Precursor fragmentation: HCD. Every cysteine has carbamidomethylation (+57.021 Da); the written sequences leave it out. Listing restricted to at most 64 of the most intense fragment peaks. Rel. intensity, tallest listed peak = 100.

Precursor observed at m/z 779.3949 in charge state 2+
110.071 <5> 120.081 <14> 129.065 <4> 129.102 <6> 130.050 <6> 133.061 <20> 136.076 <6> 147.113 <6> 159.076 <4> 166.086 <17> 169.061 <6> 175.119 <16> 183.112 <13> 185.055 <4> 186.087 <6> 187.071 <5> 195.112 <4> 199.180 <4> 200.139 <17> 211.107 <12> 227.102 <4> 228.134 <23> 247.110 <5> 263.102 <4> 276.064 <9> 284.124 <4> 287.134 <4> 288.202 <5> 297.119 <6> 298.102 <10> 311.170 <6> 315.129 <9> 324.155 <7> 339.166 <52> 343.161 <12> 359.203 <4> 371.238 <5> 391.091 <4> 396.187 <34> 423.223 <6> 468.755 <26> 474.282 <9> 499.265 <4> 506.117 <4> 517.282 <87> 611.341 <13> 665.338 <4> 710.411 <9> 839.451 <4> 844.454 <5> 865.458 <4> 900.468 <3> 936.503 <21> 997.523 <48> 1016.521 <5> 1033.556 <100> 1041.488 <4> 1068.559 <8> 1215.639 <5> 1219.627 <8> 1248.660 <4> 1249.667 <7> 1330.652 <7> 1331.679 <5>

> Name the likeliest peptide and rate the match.
(pyro)-QVQGEPPEVHWLR
Conf.: confident

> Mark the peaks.
1033.56 y8 | 517.28 y8++ | 339.17 b3 | 396.19 b4 | 468.76 y7++ | 228.13 VQ internal | 936.50 y7 | 200.14 VQ-CO internal | 175.12 y1 | 611.34 y4 | 183.11 a2 | 211.11 b2 | 315.13 QGE internal | 474.28 y3 | 710.41 y5 | 1219.63 y10 | 1330.65 y11-NH3 | 324.16 EPP internal | 186.09 QG internal | 423.22 PPEV internal | 169.06 GE-H2O internal | 311.17 a3 | 297.12 QGE-H2O internal | 288.20 y2 | 187.07 GE internal | 110.07 H immonium | 1016.52 y8-NH3 | 665.34 y11-H2O++ | 284.12 GEP internal | 227.10 EP internal | 839.45 y6 | 159.08 GE-CO internal | 195.11 PP internal

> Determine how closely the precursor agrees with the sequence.
That is an error of +1.1 ppm, since the calculated m/z is 779.3941.

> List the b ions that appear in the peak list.
b2, b3 and b4.